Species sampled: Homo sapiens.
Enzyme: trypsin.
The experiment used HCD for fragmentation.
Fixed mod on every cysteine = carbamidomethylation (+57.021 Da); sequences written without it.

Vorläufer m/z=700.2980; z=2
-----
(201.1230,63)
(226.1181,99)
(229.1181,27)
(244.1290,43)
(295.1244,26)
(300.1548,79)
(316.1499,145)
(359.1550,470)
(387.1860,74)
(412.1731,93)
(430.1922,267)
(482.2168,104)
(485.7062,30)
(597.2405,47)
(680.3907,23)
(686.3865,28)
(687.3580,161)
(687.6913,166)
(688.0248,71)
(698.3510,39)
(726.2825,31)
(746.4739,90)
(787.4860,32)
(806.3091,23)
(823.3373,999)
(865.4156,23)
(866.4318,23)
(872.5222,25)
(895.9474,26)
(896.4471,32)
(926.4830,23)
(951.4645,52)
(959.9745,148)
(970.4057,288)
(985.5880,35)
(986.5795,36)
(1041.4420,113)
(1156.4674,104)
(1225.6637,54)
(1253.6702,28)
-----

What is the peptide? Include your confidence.
(+43.01)-SLDAFPEDFCR, 99%

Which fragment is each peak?
y3 482.2168, y4 597.2405, y5 726.2825, y6 823.3373, y6(2+) 412.1731, y7 970.4057, y7(2+) 485.7062, y8 1041.4420, y9 1156.4674, b2 244.1290, b3 359.1550, b4 430.1922, y6-NH3 806.3091, b2-H2O 226.1181, internal LD-CO 201.1230, internal LD 229.1181, internal LDA 300.1548